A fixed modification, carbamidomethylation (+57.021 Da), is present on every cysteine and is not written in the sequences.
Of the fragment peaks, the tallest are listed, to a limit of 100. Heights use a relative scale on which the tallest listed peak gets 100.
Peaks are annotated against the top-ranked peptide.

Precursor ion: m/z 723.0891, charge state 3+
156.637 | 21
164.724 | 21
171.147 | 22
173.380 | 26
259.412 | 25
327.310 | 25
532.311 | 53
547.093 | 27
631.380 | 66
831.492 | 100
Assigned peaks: [(532.311, "y6"), (631.380, "y7"), (831.492, "y9"), (171.147, "a2")]
Sequences that fit:
- VVWPLEVAPFVVSIVGVGATK, 60%
- none of these, 40%
Precursor neutral mass: 2166.245 Da

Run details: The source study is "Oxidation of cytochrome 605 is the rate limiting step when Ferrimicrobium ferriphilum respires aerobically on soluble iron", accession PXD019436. The sample derives from Ferrimicrobium acidiphilum DSM 19497. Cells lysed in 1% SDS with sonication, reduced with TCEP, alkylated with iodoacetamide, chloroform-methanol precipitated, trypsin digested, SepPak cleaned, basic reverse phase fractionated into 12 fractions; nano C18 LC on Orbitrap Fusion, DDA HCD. The sample: strain: DSM 19497; material: cells. Enzyme used for proteolysis: trypsin. Measured on Orbitrap Fusion (HCD).